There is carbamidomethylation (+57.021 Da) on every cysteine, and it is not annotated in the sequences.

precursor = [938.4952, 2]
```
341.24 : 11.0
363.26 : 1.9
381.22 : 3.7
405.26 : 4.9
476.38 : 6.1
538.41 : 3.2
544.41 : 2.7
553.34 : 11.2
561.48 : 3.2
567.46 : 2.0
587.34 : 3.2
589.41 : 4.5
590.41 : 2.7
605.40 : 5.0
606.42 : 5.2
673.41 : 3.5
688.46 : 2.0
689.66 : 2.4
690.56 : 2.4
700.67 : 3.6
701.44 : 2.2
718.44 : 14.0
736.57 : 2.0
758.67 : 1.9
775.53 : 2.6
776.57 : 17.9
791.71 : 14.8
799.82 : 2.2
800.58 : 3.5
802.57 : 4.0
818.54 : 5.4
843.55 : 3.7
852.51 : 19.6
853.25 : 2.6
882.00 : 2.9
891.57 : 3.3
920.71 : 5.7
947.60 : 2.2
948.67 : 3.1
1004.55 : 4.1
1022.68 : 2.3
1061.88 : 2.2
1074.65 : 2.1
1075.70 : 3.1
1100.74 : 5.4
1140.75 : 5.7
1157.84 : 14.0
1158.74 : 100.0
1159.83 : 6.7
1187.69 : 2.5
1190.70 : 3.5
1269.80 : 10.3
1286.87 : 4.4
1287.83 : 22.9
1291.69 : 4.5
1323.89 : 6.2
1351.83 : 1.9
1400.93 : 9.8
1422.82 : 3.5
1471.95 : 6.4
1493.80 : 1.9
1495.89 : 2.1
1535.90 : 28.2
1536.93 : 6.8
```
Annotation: 689.66: y5, 776.57: y6 +S, 891.57: y7 +D, 948.67: y8 +G, 1158.74: y10 +PL, 1287.83: y11 +E, 1400.93: y12 +L, 1471.95: y13 +A, 800.58: y14(2+) +Q, 405.26: b3 +LYQ, 476.38: b4 +A, 589.41: b5 +L, 718.44: b6 +E, 1100.74: b10, 1187.69: b11 +S, 544.41: y4-NH3, 1140.75: y10-H2O, 1269.80: y11-H2O, 791.71: y14-H2O(2+), 1159.83: y10 M+1
ID: LYQALEPLGDSKLDWK
Conf.: 99%
Not ruled out: none
Theoretical neutral mass: 1874.9778 Da; Cleavages seen: 9 of 15; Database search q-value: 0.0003; Source protein: formate dehydrogenase (DQU50_13410, A0AAX2YZH2); Location: 715-730; Measured neutral mass: 1874.976 Da; Order not shown by the fragments: L1-Y2, P7-L8, K12-K16

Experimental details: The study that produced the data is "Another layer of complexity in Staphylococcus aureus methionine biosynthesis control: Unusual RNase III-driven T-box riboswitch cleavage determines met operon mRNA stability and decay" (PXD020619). Sample species: Staphylococcus aureus subsp. aureus str. Newman. The peptides come from proteins digested with trypsin. Fragment ions were generated by CID. MS2 resolution: low (0.5 m/z tolerance).